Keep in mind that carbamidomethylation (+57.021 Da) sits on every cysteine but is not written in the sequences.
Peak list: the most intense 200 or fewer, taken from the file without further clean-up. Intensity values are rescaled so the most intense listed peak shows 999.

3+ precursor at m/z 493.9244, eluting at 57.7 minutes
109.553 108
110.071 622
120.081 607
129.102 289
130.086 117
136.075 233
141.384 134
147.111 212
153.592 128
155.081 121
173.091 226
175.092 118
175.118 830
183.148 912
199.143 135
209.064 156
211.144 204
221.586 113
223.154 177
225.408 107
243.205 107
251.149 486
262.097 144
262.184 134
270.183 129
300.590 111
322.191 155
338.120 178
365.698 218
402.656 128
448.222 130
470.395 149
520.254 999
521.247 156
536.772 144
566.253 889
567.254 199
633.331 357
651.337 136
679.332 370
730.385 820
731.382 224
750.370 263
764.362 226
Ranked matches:
#1 HLAEDLAPIMVDR - confident, 99%
Mods: none
Calculated monoisotopic mass: 1478.7551 Da
Precursor error: -2.5 ppm
Bonds covered: 8 of 12
Source protein: histidine kinase (NITMOv2_1387, A0A0K2GAB1)
Species: Nitrospira moscoviensis
Neutral mass: 1478.751 Da
Fragment annotation: 175.118 y1 +R, 520.254 y4 +MVD, 633.331 y5 +I, 730.385 y6 +P, 365.698 y6++, 251.149 b2 +HL, 322.191 b3 +A, 566.253 b5 +ED, 679.332 b6 +L, 750.370 b7 +A, 223.154 a2, 183.148 int PI-CO, 211.144 int PI, 110.071 immonium H, 567.254 b5 isotope, 731.382 y6 isotope

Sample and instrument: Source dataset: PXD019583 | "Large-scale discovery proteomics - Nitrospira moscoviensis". In terms of species, the sample is from Nitrospira moscoviensis. Recorded for this sample: run type: fraction series; strain: M-1; genome: NZ_CP011801.1; material: cells; medium: NOB mineral salts medium with nitrite; setting: membrane bioreactor, steady state; extract: soluble protein fraction, high pH reversed-phase fractionated; fraction: high pH fraction 8. Proteolysis was carried out with trypsin. Spectra from Q Exactive.